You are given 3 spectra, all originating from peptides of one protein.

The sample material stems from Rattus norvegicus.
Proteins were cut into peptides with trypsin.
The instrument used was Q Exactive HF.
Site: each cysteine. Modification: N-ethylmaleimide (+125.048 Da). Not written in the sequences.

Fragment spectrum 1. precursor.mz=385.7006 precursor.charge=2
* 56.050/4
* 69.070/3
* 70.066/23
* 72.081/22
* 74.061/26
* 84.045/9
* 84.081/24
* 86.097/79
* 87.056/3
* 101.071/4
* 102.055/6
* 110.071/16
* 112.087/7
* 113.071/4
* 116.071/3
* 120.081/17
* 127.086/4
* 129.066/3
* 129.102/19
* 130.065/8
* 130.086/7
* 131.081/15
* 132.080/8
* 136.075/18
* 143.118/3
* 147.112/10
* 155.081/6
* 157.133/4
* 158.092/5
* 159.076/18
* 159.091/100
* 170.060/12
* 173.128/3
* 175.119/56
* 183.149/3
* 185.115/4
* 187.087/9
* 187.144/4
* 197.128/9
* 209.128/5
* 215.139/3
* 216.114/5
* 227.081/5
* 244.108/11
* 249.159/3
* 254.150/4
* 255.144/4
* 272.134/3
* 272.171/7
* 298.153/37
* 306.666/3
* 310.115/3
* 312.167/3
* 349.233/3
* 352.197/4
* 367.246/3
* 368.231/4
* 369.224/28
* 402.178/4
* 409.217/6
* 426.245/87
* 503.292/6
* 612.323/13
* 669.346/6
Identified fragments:
  175.119 y1
  272.171 y2
  369.224 y3
  426.245 y4
  612.323 y5
  306.666 y5++
  669.346 y6
  159.076 b2
  402.178 b4
  158.092 y1-NH3
  255.144 y2-NH3
  352.197 y3-NH3
  409.217 y4-NH3
  298.153 y5-NH3++
  74.061 a1
  131.081 a2
  127.086 internal-GP-CO
  155.081 internal-GP
  216.114 internal-GW-CO
  244.108 internal-GW
  70.066 Imm-P
  112.087 Imm-R-NH3
  159.091 Imm-W
Best hit: TGWGPPR (99%)

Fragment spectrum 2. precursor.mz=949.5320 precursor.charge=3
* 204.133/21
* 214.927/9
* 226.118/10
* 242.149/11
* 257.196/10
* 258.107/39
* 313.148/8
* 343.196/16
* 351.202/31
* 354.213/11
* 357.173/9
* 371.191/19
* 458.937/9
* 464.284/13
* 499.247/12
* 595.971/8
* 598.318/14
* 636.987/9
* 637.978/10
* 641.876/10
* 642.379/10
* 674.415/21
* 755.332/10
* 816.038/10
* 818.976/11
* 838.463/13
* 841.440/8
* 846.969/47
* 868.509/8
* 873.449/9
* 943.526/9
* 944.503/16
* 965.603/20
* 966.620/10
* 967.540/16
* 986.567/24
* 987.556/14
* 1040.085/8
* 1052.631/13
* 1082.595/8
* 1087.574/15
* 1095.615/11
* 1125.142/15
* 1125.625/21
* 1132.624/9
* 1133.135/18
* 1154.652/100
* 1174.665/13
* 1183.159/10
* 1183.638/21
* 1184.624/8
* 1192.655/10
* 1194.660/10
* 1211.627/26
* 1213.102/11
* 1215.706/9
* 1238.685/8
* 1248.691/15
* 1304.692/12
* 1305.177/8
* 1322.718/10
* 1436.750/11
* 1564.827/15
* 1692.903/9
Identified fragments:
  204.133 y2
  351.202 y3
  464.284 y4
  674.415 y6
  986.567 y9
  1154.652 y11
  641.876 y12++
  1125.142 y20++
  1174.665 y21++
  1238.685 y22++
  258.107 b3
  371.191 b4
  499.247 b5
  598.318 b6
  1082.595 b10
  1211.627 b11
  1436.750 b13
  1564.827 b14
  846.969 b15++
  1248.691 b23++
  838.463 b15-NH3++
  1183.159 b22-H2O++
  1183.638 b22-NH3++
  343.196 a4
  943.526 precursor-H2O+++
  226.118 internal-PQ
  242.149 internal-LQ
  257.196 internal-KK
  313.148 internal-PSQ
  354.213 internal-PQK
  357.173 internal-DLQ
  642.379 y12++ M+1
Best hit: AADLQVQVTREPQKKPAPSQPLLFGK (99%)

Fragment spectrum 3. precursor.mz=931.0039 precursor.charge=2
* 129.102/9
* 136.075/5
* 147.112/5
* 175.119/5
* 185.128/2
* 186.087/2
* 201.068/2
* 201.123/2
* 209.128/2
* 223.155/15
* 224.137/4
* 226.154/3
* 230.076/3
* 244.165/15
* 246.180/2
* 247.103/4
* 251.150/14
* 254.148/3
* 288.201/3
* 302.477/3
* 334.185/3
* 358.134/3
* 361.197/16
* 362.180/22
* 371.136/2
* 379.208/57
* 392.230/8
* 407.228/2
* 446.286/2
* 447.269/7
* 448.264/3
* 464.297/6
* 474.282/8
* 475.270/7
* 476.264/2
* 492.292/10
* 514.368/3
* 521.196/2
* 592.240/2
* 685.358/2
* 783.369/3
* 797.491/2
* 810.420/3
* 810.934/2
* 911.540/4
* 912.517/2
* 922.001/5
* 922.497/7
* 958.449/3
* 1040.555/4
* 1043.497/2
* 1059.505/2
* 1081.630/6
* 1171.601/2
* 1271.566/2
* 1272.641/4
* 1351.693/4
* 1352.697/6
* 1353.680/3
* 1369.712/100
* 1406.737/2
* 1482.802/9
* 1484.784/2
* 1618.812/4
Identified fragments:
  175.119 y1
  288.201 y2
  514.368 y4
  797.491 y7
  911.540 y8
  1040.555 y9
  1171.601 y10
  1272.641 y11
  1369.712 y12
  685.358 y12++
  1482.802 y13
  810.420 y14++
  379.208 b3
  492.292 b4
  447.269 y8-H2O++
  1351.693 y12-H2O
  1352.697 y12-NH3
  224.137 b2-H2O
  361.197 b3-H2O
  362.180 b3-NH3
  474.282 b4-H2O
  475.270 b4-NH3
  464.297 a4
  922.001 precursor-H2O++
  922.497 precursor-NH3++
  223.155 internal-LH-CO
  251.150 internal-LH
Best hit: QLHIPTMENGPELILR (99%)
Likely also present: DGGQYALVAACAAGGQGHAM[Oxidation]IVEAYPK, charge 3, m/z 930.44; its peaks: y1 147.112, b3 230.076, y2 244.165, b4 358.134, y3 407.228, b5 521.196

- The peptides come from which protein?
  Branched-chain-amino-acid aminotransferase, mitochondrial (Bcat2, O35854).

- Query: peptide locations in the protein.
  AADLQVQVTREPQKKPAPSQPLLFGK (34-59), TGWGPPR (74-80), QLHIPTMENGPELILR (357-372).

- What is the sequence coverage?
  They cover 49 of 393 residues (12%).